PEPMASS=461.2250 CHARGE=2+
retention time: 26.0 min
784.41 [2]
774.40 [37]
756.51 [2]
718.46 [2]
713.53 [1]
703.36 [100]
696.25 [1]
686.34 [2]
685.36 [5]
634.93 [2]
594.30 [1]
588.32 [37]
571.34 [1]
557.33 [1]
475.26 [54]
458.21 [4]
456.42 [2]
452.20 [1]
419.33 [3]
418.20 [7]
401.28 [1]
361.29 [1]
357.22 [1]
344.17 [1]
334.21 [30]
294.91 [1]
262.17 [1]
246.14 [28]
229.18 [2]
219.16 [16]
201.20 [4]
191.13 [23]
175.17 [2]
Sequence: FADLGGDAR - very high, 99%
Mods: none
Formula: C39H60N12O14
Precursor mass error: +0.3 ppm
Bond coverage: 7 of 8
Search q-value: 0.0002
Neutral mass: 920.435 Da
Order not shown by the fragments: G6-D7
Marked peaks:
y(1) 175.17
y(2) 246.14
y(4) 418.20
y(5) 475.26
y(6) 588.32
y(7) 703.36
y(8) 774.40
b(2) 219.16
b(3) 334.21
y(5)-NH3 458.21
y(7)-H2O 685.36
b(2)-H2O 201.20
a(2) 191.13

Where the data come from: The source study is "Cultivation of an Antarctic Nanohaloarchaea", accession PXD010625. Experimental condition: run type: fraction series; organism: Candidatus Nanohaloarchaeum antarcticus with Halorubrum lacusprofundi (enrichment co-culture); material: cells (whole cell protein extract); extract: SDS-PAGE gel slice, in-gel trypsin digest; fraction: gel slice below 52 kDa. Proteolysis: trypsin. The mass spectrometer was Orbitrap Fusion Lumos. Fragment masses are of low resolution, good to about 0.5 m/z.